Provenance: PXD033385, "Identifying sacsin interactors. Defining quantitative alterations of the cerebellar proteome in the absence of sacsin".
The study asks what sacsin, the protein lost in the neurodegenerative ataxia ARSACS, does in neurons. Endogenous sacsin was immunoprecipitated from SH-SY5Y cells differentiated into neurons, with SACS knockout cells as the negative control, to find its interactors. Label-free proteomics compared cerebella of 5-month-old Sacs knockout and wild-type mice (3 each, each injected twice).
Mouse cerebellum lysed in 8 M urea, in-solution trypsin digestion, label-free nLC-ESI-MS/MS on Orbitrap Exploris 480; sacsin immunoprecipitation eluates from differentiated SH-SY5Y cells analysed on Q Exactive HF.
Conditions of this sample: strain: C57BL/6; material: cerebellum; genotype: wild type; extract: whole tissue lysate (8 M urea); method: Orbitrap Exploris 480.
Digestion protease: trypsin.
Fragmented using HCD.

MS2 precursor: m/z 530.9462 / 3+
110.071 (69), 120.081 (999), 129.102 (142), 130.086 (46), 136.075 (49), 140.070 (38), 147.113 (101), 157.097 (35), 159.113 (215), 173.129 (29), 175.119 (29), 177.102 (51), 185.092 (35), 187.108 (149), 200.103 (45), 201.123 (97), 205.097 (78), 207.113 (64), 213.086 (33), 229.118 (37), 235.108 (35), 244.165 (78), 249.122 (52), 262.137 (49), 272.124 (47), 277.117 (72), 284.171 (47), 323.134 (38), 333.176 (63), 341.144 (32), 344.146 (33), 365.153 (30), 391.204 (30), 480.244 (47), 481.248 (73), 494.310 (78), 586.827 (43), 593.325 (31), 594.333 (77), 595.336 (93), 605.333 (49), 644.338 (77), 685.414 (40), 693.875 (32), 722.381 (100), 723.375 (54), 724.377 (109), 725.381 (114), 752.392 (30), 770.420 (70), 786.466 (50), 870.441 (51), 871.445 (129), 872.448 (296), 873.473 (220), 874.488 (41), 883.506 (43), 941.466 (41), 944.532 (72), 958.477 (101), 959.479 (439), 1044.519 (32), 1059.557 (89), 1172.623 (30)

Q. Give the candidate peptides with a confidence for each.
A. FGVDLDASTWRVPK
Conf.: confident, 99%

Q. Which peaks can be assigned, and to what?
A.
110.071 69 unassigned
120.081 999 immonium F
129.102 142 y1-H2O
130.086 46 y1-NH3
136.075 49 unassigned
140.070 38 unassigned
147.113 101 y1
157.097 35 unassigned
159.113 215 unassigned
173.129 29 unassigned
175.119 29 unassigned
177.102 51 a2
185.092 35 unassigned
187.108 149 unassigned
200.103 45 unassigned
201.123 97 unassigned
205.097 78 b2
207.113 64 unassigned
213.086 33 unassigned
229.118 37 unassigned
235.108 35 unassigned
244.165 78 y2
249.122 52 unassigned
262.137 49 unassigned
272.124 47 GVD internal
277.117 72 unassigned
284.171 47 unassigned
323.134 38 unassigned
333.176 63 unassigned
341.144 32 unassigned
344.146 33 DLD internal
365.153 30 unassigned
391.204 30 unassigned
480.244 47 unassigned
481.248 73 unassigned
494.310 78 unassigned
586.827 43 y10++
593.325 31 unassigned
594.333 77 unassigned
595.336 93 unassigned
605.333 49 unassigned
644.338 77 y11++
685.414 40 y5
693.875 32 y12++
722.381 100 y13++
723.375 54 unassigned
724.377 109 unassigned
725.381 114 unassigned
752.392 30 unassigned
770.420 70 unassigned
786.466 50 y6
870.441 51 unassigned
871.445 129 unassigned
872.448 296 unassigned
873.473 220 unassigned
874.488 41 unassigned
883.506 43 unassigned
941.466 41 unassigned
944.532 72 y8
958.477 101 unassigned
959.479 439 unassigned
1044.519 32 unassigned
1059.557 89 y9
1172.623 30 unassigned

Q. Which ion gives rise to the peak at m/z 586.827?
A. m/z 586.827 is labelled y10++, which refers to the last 10 residues (LDASTWRVPK), charge 2+.